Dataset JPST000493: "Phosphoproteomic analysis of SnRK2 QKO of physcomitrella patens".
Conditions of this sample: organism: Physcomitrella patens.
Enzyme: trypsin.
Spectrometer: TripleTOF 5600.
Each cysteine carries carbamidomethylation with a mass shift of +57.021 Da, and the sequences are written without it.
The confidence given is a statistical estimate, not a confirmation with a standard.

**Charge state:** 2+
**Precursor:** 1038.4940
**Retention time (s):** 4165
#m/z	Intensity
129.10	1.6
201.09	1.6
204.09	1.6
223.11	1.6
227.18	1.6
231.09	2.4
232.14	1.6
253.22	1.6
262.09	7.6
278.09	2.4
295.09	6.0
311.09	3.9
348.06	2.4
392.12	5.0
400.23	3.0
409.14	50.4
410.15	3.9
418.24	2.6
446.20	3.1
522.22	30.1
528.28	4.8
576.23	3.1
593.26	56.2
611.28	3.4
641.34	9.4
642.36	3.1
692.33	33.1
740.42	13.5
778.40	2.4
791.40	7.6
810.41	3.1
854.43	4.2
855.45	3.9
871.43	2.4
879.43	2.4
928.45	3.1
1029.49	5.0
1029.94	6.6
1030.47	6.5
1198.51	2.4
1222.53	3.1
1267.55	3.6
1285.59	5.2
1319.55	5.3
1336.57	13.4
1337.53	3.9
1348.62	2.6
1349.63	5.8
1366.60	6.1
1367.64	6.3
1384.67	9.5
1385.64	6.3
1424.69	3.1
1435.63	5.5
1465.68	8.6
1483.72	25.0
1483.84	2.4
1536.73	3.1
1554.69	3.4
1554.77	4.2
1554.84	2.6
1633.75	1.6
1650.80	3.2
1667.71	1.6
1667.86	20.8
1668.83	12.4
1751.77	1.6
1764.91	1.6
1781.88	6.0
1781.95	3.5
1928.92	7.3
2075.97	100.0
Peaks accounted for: y2 = 295.09; y3 = 409.14; y4 = 522.22; y5 = 593.26; y6 = 692.33; y7 = 791.40; y11 = 1222.53; y12 = 1336.57; y13 = 1435.63; b2 = 227.18; b6 = 641.34; b7 = 740.42; b12 = 1285.59; b13 = 1384.67; b14 = 1483.72; b15 = 1554.77; b16 = 1667.86; b17 = 1781.88; b18 = 1928.92; y3-NH3 = 392.12; y5-NH3 = 576.23; y12-NH3 = 1319.55; b13-NH3 = 1367.64; b15-H2O = 1536.73; b16-NH3 = 1650.80; precursor-H2O²⁺ = 1029.49; precursor = 2075.97
Top candidate: LIVDEAVNDDNSVVALNM(+15.99)E [0.99]
Modifications: oxidation on M18; Calculated monoisotopic mass: 2074.9729 Da; Precursor error: +0.3 ppm; Matched intensity: 73%; Cleavages seen: 11 of 18; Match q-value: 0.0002; Neutral mass: 2074.973 Da; Termini: one end was not made by the enzyme